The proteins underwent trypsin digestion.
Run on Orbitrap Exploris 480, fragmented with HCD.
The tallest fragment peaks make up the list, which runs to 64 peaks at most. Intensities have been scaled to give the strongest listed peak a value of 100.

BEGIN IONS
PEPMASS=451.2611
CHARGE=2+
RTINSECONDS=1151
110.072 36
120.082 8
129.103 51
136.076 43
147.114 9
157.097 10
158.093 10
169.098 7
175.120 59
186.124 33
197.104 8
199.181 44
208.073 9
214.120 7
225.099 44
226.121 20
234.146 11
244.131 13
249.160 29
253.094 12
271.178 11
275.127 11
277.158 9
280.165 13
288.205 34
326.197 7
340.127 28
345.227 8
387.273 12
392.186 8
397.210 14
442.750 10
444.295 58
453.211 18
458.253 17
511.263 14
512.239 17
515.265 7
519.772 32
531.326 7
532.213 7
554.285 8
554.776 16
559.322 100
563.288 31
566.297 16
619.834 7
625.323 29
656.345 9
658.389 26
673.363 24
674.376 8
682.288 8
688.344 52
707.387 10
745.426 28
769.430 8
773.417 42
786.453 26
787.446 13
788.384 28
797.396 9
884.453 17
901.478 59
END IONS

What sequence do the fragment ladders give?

A precursor at m/z 451.2611 with charge 2+ means a neutral mass of 900.508 Da.

From a start of water plus a proton (19.018), the y ions read from the C-terminal end:
y1 175.120: +156.102 = R
y2 288.205: +113.085 = L/I
y3 345.227: +57.022 = G
y? 658.389: +313.162 = an unresolved gap
y? 773.417: +115.028 = D
How far from the last y ion to MH+? 128.10 = K

The steps fix KD{313.162}GLR, where a mass stands for residues that they leave open. L is written for L/I.

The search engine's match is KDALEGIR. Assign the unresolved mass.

ALE weighs 313.164, for the gap of 313.162.
Total: 900.503 Da calculated, 900.508 Da from the precursor.

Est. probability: 90%
Fragment assignments: 175.12: y1; 288.21: y2; 345.23: y3; 658.39: y6; 773.42: y7; 244.13: b2; 158.09: y1-NH3; 271.18: y2-NH3; 226.12: b2-H2O; 442.75: precursor-NH3^2+